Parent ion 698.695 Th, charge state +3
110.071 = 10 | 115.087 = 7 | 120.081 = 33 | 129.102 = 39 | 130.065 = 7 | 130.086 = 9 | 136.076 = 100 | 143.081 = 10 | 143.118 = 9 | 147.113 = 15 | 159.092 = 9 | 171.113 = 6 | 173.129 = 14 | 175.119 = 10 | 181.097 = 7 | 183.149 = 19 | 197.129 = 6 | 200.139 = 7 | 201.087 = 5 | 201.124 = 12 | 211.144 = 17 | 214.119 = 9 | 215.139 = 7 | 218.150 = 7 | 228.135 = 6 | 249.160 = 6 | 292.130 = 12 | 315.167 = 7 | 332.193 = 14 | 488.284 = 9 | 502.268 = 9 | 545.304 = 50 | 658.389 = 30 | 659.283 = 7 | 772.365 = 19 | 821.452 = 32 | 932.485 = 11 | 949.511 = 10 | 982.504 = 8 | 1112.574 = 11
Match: AAAEC[Carbamidomethyl]VGLPLYQYLGGVNAK
Confidence in the match: firm
Cleavages seen: 13 of 19; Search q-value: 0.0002; Observed mass: 2093.063 Da
Ion assignments:
y1	147.11
y2	218.15
y3	332.19
y5	488.28
y6	545.30
y7	658.39
y8	821.45
y9	949.51
y10	1112.57
b2	143.08
b3	214.12
b7	659.28
b8	772.37
b10	982.50
y1-H2O	129.10
y1-NH3	130.09
y2-H2O	200.14
y2-NH3	201.12
y3-NH3	315.17
y9-NH3	932.49
a2	115.09
int(GL-CO)	143.12
int(GL)	171.11
int(LP-CO)	183.15
int(AE)	201.09
int(LP)	211.14
int(LGG)	228.14
int(YQ)	292.13
int(PLYQ)	502.27
imm Y	136.08

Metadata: The peptides result from digestion with trypsin. The fragmentation method was HCD, and the measurements were made on Orbitrap Exploris 480.